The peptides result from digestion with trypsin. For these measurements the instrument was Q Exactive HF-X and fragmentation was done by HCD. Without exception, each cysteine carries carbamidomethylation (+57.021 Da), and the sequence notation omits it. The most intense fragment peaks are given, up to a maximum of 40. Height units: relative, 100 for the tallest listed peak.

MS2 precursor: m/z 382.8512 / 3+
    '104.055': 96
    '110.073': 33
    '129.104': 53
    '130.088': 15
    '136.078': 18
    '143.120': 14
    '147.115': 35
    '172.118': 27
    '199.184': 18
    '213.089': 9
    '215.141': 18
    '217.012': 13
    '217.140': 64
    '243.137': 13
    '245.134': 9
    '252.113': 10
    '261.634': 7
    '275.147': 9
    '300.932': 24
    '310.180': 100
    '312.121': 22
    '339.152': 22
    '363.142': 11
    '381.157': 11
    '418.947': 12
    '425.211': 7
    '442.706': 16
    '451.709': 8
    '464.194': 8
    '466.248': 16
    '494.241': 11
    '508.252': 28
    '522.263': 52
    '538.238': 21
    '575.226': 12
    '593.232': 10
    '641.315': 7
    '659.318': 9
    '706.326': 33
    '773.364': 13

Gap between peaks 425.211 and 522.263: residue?
The peaks are 97.052 apart, matching proline (P) with residue mass 97.053.

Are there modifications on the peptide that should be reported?
No, there is none to report.

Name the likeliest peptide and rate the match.
MLENHPDYK (prob. 0.99)

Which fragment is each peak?
Imm-M at 104.06; Imm-H at 110.07; y1-18 at 129.10; y1-17 at 130.09; Imm-Y at 136.08; y1 at 147.12; internal PD at 213.09; internal LE-28 at 215.14; a2 at 217.14; internal LE at 243.14; b2 at 245.13; internal NH at 252.11; y4(2+) at 261.63; y2 at 310.18; internal ENH-18 at 363.14; internal ENH at 381.16; y3 at 425.21; y7-18(2+) at 442.71; y7(2+) at 451.71; internal NHPD at 464.19; internal LENH at 494.24; y8(2+) at 508.25; y4 at 522.26; y5-18 at 641.32; y5 at 659.32; y6 at 773.36

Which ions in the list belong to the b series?
b2.